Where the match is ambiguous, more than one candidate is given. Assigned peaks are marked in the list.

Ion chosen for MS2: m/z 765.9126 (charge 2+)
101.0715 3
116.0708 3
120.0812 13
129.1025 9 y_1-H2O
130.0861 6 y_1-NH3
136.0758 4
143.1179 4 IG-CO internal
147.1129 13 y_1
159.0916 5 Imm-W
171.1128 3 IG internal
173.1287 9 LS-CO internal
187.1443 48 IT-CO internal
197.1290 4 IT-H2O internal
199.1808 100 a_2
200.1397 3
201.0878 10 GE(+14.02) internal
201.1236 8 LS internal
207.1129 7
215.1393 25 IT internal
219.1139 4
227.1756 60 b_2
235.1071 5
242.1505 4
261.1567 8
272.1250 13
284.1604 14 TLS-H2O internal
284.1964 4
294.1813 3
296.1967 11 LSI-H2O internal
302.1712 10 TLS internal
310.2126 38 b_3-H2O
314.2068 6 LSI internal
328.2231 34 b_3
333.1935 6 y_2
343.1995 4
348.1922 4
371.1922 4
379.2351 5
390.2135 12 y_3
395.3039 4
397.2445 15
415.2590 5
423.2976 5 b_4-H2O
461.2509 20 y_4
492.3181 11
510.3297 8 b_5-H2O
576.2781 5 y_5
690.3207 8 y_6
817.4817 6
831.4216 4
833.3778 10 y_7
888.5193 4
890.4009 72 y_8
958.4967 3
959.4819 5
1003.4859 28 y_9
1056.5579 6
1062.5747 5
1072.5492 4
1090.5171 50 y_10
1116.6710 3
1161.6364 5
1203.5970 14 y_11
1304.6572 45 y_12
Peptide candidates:
1) LITLSIGE(+14.02)NDAGWK (0.90)
Mods: methylation on E8 | Formula: C69H111N17O22 | Theoretical neutral mass: 1529.8090 Da | Intensity explained: 81% | Bond coverage: 12 of 13 | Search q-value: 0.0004 | Protein: Uncharacterized acyl--CoA ligase YtcI (ytcI, C0SPB0) | Location: 137-150 | Organism: Bacillus subtilis | Measured neutral mass: 1529.811 Da | Order taken from the database: none

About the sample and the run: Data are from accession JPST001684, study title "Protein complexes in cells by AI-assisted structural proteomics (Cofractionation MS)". organism=Bacillus subtilis subsp. subtilis str. 168. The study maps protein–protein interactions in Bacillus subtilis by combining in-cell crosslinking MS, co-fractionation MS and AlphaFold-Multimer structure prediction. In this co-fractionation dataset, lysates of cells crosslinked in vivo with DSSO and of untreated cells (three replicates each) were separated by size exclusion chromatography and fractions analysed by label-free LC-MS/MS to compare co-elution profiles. Sample conditions: strain: 168. Enzyme used for proteolysis: trypsin. Instrument used: Q Exactive.